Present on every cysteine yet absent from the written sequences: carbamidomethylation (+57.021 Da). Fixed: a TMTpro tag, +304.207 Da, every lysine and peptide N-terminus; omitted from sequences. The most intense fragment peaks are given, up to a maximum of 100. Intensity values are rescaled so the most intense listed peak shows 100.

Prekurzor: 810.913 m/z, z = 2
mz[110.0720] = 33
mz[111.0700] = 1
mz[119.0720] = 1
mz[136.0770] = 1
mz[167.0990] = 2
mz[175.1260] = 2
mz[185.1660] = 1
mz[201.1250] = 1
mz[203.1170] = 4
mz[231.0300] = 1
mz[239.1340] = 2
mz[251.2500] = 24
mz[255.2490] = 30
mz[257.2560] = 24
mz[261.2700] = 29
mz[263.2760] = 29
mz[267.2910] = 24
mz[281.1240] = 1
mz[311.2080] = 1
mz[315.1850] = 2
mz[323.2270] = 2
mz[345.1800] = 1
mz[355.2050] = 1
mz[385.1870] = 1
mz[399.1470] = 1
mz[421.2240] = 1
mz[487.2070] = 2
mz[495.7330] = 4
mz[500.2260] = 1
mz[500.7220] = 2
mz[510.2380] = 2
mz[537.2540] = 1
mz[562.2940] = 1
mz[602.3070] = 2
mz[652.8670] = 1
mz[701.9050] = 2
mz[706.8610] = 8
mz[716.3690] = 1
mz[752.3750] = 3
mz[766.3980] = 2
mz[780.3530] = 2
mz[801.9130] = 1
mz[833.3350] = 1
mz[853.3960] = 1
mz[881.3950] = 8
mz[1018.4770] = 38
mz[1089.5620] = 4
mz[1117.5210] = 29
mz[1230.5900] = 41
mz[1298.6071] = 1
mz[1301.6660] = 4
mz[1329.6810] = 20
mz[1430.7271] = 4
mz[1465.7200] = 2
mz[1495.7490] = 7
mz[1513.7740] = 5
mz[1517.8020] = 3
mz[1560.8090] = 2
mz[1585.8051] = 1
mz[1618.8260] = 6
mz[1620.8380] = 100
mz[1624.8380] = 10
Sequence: EEGCTHVLVTTA
Estimated confidence: 98%
Formula: C62[13C]7H114N16[15N]2O24S; Calculated mass: 1619.8150 Da; Cleavages seen: 8 of 11; Protein match: S-methyl-5'-thioadenosine phosphorylase (MTAP, G3I0I7); Precursor neutral mass: 1619.811 Da
Peak labels: b4 at 780.35; b5 at 881.40; b6 at 1018.48; b7 at 1117.52; b8 at 1230.59; b9 at 1329.68; b10 at 1430.73; b11(2+) at 766.40; b3-18 at 602.31; b6-18(2+) at 500.72; b10-18(2+) at 706.86; b11-18 at 1513.77; prec-18(2+) at 801.91; int(CTH) at 399.15; H immonium at 110.07

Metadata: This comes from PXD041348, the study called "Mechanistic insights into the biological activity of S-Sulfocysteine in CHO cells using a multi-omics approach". The specimen is from Cricetulus griseus. Recorded for this sample: run type: fraction series; strain: CHO-K1 GS; material: cells; extract: tryptic peptides, high pH reversed-phase fraction; fraction: fraction 1. Proteins were proteolysed with trypsin. The mass spectrometer was timsTOF Pro.